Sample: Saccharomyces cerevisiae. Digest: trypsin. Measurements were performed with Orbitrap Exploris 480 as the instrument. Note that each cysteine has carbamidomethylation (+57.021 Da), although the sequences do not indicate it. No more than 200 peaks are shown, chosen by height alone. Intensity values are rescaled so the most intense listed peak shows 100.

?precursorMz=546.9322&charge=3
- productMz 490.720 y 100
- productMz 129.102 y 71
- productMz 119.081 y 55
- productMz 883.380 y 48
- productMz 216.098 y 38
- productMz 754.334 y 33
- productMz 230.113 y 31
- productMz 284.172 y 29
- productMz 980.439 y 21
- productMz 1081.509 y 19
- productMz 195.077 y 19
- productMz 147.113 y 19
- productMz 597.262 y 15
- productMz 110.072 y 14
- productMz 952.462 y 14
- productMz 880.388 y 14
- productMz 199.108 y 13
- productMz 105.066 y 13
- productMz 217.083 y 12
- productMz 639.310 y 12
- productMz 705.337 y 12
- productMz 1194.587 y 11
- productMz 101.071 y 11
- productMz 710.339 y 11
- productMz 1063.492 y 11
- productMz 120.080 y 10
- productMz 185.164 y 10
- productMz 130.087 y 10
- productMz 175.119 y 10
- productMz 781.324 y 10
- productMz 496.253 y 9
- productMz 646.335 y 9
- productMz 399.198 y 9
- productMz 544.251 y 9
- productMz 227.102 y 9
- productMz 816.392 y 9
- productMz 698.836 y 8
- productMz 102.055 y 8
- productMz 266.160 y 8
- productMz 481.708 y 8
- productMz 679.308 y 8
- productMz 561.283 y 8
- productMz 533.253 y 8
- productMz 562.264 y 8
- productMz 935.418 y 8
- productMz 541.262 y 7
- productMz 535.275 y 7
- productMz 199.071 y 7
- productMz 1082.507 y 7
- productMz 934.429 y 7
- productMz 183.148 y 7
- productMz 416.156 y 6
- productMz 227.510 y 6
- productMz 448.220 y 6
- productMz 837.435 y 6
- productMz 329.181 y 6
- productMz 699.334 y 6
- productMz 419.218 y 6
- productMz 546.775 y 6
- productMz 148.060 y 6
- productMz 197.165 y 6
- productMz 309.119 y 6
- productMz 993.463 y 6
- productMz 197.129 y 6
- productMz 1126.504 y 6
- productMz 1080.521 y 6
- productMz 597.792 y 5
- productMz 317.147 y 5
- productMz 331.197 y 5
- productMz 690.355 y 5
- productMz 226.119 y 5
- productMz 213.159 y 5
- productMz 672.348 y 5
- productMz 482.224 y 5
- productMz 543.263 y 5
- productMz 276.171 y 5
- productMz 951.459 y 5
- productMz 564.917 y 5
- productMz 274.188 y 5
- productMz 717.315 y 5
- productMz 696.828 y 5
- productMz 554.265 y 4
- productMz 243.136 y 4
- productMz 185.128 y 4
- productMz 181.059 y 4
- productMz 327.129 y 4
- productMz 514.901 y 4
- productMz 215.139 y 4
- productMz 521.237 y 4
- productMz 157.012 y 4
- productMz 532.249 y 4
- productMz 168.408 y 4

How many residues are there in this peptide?
Peptide length = 13 residues.

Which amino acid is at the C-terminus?
K, that is, lysine.

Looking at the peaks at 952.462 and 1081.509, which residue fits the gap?
A difference of 129.047 is observed; it matches glutamate (E), residue mass 129.043.

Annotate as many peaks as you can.
147.113 = y1 +K, 284.172 = y2 +H, 399.198 = y3 +N[Deamidated], 562.264 = y4 +Y, 690.355 = y5 +K, 837.435 = y6 +F, 419.218 = y6^2+, 952.462 = y7 +D, 1081.509 = y8 +E, 1194.587 = y9 +I, 597.792 = y9^2+, 705.337 = y11^2+ +SQ, 230.113 = b2 +TQ, 317.147 = b3 +S, 129.102 = y1-H2O, 130.087 = y1-NH3, 266.160 = y2-H2O, 544.251 = y4-H2O, 934.429 = y7-H2O, 935.418 = y7-NH3, 1063.492 = y8-H2O, 532.249 = y8-H2O^2+, 696.828 = y11-NH3^2+, 541.262 = parent-NH3^3+, 329.181 = int(SQI), 416.156 = int(YN[Deamidated]H), 554.265 = int(DFKY), 101.071 = imm. Q, 102.055 = imm. E, 110.072 = imm. H, 120.080 = imm. F, 1082.507 = y8 M+1

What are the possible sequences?
TQSQIEDFKYN[Deamidated]HK, probability 99%

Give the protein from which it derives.
External NADH-ubiquinone oxidoreductase 1, mitochondrial (NDE1, P40215), residues 482 to 494.

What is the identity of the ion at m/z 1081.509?
It is y8 at m/z 1081.509: the last 8 residues (EDFKYNHK), charge 1+.

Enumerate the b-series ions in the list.
b2 and b3.